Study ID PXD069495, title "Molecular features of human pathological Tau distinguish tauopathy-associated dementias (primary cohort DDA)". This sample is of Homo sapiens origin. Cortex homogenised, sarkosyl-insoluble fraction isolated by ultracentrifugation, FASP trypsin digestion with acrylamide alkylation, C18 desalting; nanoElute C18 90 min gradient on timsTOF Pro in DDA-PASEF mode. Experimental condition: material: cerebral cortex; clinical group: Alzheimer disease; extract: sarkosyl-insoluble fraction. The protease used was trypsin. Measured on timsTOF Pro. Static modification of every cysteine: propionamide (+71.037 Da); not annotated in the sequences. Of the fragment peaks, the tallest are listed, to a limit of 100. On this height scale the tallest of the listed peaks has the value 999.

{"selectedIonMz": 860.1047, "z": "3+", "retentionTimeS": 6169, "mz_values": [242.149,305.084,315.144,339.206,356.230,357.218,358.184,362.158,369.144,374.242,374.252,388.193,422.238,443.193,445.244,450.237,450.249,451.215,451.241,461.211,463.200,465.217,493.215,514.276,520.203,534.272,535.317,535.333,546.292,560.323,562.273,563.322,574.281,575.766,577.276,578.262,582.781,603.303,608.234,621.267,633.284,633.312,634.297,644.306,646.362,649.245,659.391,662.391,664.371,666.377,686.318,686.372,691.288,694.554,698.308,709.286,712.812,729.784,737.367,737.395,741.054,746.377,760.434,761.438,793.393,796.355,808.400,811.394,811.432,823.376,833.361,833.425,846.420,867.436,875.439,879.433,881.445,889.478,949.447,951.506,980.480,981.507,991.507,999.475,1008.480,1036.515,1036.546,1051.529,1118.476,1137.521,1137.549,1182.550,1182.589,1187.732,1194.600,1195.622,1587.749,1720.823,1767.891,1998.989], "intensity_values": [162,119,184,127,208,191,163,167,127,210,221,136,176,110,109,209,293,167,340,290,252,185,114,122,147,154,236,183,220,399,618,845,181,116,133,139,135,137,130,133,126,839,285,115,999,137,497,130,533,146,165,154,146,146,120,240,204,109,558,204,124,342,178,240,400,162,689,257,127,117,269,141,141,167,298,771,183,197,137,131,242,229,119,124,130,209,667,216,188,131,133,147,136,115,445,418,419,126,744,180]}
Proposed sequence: (pyro)-QPIQITM(ox)PFTDIGTFETVWQVK
How sure: 99%
Molecular formula: C120H180N26O35S
Share of listed intensity explained: 35%
Bond coverage: 11 of 21
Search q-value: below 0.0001
Protein: CB1 cannabinoid receptor-interacting protein 1 (CNRIP1, Q96F85)
Taxon: Homo sapiens
Observed mass: 2577.292 Da
Residues whose order the peaks leave open: Q1-Q4, P8-I12, G13-T14, Q20-K22
Peak annotations: {"b6-H2O": 646.362, "b5": 563.322, "y15": 1767.891, "y8": 1036.546, "b6": 664.371, "y5": 659.391, "y10": 1194.600, "b7-H2O": 793.393, "y4": 560.323, "y15-H2O++": 875.439, "b7": 811.394, "b5-NH3": 546.292, "y3": 374.242, "b4": 450.237, "y3-H2O": 356.230, "y7": 889.478, "y3-NH3": 357.218, "y17-NH3": 1998.989, "y6": 760.434, "a4": 422.238, "y16-NH3++": 949.447, "y17++": 1008.480, "internal PIQ": 339.206, "y17-H2O++": 999.475, "internal TM(ox)PF": 493.215, "y7++": 445.244}